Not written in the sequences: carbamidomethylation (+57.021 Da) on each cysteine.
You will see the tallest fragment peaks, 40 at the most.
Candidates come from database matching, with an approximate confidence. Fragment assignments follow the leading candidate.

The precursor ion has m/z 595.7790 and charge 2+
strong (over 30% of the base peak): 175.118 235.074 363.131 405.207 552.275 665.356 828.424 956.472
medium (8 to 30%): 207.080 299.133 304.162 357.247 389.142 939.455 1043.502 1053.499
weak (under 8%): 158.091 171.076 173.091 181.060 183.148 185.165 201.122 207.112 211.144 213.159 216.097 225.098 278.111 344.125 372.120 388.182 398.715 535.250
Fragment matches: 175.118: y1 +R, 304.162: y2 +E, 405.207: y3 +T, 552.275: y4 +F, 665.356: y5 +I, 828.424: y6 +Y, 956.472: y7 +Q, 1043.502: y8 +S, 235.074: b2 +M[+15.9949]S, 363.131: b3 +Q, 158.091: y1-NH3, 388.182: y3-NH3, 535.250: y4-NH3, 939.455: y7-NH3, 171.076: b2-CH4SO, 299.133: b3-CH4SO, 207.080: a2, 216.097: SQ internal
What it could be: {"M[+15.9949]SQYIFTER": 0.99}
Modifications: oxidation on M1
Calculated mass: 1189.5438 Da
Bonds covered: 8 of 8
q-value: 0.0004

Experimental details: Conditions of this sample: organism: Trichodesmium; material: colonies of mixed morphology; setting: open ocean surface, subtropical Atlantic; extract: SDS protein extract, tryptic digest. Protease used: trypsin. What were the spectra measured on? Q Exactive HF.